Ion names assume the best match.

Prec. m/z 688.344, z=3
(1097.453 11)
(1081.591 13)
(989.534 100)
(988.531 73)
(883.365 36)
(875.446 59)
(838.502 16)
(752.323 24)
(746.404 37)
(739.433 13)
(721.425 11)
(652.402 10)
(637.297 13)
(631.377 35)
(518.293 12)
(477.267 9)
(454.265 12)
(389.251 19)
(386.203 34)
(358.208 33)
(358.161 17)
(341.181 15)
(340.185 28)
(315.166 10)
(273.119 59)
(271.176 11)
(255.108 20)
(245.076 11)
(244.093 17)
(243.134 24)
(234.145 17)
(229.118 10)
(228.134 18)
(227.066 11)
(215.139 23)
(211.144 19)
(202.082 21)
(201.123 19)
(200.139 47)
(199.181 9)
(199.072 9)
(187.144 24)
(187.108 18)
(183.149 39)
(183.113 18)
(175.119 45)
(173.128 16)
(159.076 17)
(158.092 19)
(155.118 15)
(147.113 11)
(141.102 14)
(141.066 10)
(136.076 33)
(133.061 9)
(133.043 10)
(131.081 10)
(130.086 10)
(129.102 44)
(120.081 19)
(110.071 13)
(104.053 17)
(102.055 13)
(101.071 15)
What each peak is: 147.113 is y1 +K, 234.145 is y2 +S, 477.267 is y5 +SGV, 637.297 is y6 +C(cam), 752.323 is y7 +D, 883.365 is y8 +M, 1097.453 is y10 +DV, 200.139 is b2 +KA, 652.402 is b6, 739.433 is b7 +S, 838.502 is b8 +V, 1081.591 is b10 +QD, 129.102 is y1-H2O, 130.086 is y1-NH3, 187.108 is y4-NH3^2+, 183.113 is b2-NH3, 721.425 is b7-H2O, 315.166 is internal SVQ, 340.185 is internal PIE, 101.071 is imm. Q, 102.055 is imm. E, 104.053 is imm. M, 133.043 is imm. C(cam)
Top hit: KAPIELSVQDVMDC(cam)SGVSK (prob. 99%)
Chemical formula: C86H147N23O31S2
Measured neutral mass: 2062.010 Da
Residues the ladder does not order: K1-A2, P3-L6, S15-V17
Further peaks fit a co-eluting peptide: ASNILEDLETLR (2+, m/z 687.37): 159.076 is b2, 175.119 is y1, 273.119 is b3, 386.203 is b4, 389.251 is y3, 518.293 is y4, 631.377 is y5, 746.404 is y6, 875.446 is y7, 988.531 is y8

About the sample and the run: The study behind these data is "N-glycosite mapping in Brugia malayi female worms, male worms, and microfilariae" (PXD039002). Sample origin: Brugia malayi. The sample: material: microfilariae; time: microfilariae; treatment: PNGase F deglycosylation in 18O water; extract: total tryptic peptides (no enrichment). Proteins were cut into peptides with trypsin. Measured on Q Exactive (HCD).